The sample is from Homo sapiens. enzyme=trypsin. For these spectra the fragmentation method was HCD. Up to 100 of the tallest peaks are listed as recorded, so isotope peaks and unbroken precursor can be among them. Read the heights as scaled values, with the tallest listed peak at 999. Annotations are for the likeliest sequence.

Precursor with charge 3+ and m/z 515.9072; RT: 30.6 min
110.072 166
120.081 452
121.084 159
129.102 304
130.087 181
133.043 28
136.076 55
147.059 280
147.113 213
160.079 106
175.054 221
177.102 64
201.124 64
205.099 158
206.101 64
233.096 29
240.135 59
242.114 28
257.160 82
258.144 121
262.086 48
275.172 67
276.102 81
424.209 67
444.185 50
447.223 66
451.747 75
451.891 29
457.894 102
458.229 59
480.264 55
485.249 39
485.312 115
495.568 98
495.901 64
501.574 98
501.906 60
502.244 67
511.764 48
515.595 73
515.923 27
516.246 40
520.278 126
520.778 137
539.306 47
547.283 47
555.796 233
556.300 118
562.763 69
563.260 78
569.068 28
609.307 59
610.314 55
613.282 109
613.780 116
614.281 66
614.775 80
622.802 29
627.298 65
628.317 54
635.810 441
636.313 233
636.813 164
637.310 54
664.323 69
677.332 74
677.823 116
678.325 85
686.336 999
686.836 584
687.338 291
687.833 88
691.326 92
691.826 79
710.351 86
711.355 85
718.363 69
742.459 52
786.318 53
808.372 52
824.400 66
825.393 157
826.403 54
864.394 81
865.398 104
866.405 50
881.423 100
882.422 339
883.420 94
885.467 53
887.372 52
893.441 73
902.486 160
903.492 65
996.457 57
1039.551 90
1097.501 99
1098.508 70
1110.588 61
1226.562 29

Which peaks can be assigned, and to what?
147.113 = y1+, 275.172 = y2+, 485.312 = y4+, 742.459 = y6+, 902.486 = y7+, 451.747 = y7++, 1039.551 = y8+, 520.278 = y8++, 1110.588 = y9+, 555.796 = y9++, 635.810 = y10++, 424.209 = y10+++, 686.336 = y11++, 457.894 = y11+++, 175.054 = b1+, 276.102 = b2+, 129.102 = y1-H2O+, 130.087 = y1-NH3+, 257.160 = y2-H2O+, 258.144 = y2-NH3+, 885.467 = y7-NH3+, 511.764 = y8-NH3++, 547.283 = y9-NH3++, 627.298 = y10-NH3++, 677.332 = y11-H2O++, 677.823 = y11-NH3++, 147.059 = a1+, 262.086 = internal-TC(+57.02), 110.072 = H immonium, 133.043 = C(cam) immonium, 458.229 = y11+++ M+1, 520.778 = y8++ M+1, 556.300 = y9++ M+1, 636.313 = y10++ M+1, 636.813 = y10++ M+2, 637.310 = y10++ M+3, 678.325 = y11-NH3++ M+1, 686.836 = y11++ M+1, 687.338 = y11++ M+2, 903.492 = y7+ M+1

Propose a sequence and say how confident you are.
(+43.01)-MTC(+57.02)AHC(+57.02)RTPLQK, confident, 99%